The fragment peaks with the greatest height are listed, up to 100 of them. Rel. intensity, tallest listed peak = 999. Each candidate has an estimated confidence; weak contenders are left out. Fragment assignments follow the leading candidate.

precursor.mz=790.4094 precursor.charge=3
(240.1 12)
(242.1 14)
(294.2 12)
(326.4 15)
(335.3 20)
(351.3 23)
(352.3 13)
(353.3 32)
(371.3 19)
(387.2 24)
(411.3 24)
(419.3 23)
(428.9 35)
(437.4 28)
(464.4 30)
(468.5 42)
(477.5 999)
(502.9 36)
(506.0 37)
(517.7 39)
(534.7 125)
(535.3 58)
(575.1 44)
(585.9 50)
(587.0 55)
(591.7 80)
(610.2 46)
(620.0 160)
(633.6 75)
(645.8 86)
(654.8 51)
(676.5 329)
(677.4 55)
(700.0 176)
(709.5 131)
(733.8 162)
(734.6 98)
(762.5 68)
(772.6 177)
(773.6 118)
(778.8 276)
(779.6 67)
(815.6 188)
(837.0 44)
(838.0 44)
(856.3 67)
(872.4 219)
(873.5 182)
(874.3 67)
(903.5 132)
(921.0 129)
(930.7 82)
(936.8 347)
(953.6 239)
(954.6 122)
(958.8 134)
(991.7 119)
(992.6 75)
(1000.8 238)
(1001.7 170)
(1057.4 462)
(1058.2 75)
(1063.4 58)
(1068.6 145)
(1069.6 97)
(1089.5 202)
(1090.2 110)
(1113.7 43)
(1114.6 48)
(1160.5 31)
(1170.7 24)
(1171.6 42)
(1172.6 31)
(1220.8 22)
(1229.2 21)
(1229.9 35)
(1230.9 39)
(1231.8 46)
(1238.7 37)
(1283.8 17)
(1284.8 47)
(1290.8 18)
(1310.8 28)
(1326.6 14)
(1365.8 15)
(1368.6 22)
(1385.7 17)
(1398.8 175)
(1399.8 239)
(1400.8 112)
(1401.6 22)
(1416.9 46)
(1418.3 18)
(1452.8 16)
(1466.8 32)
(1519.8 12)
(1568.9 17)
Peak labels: {"437.4": "y3", "709.5": "y6", "428.9": "y7++", "953.6": "y8", "477.5": "y8++", "1068.6": "y9", "591.7": "y10++", "1238.7": "y11", "620.0": "y11++", "676.5": "y12++", "1466.8": "y13", "733.8": "y13++", "815.6": "y14++", "872.4": "y15++", "936.8": "y16++", "1000.8": "y17++", "1057.4": "y18++", "903.5": "b7", "1416.9": "b12", "419.3": "y3-H2O", "991.7": "y17-H2O++", "353.3": "b3-NH3", "1113.7": "b9-H2O", "1114.6": "b9-NH3", "1170.7": "b10-H2O", "1284.8": "b11-NH3", "1398.8": "b12-H2O", "700.0": "b12-H2O++", "1089.5": "b19-H2O++ or b19-NH3++", "954.6": "y8 iso1", "1069.6": "y9 iso1"}
Ranked matches:
* QKLQELYDLGIDPFGSKFDR 0.99
Chemical formula: C108H165N27O33
Theoretical neutral mass: 2368.2063 Da
Intensity explained: 57%
Bonds covered: 14 of 19
Neutral mass: 2368.206 Da
Residues the ladder does not order: Q1-K2, G15-K17, F18-R20

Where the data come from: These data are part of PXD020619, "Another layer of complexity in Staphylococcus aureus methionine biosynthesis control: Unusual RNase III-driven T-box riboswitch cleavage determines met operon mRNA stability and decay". The sample derives from Staphylococcus aureus subsp. aureus str. Newman. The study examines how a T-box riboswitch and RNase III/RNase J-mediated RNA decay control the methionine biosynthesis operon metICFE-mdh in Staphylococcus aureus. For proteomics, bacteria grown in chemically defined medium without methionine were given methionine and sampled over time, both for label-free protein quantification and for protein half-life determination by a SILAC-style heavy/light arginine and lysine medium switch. The sample: strain: Newman; material: cells; medium: chemically defined medium without methionine; treatment: methionine addition after methionine deprivation; dose: 10 mM methionine. Digestion of the proteins employed trypsin. Low-resolution MS/MS; allow 0.5 m/z on fragment masses.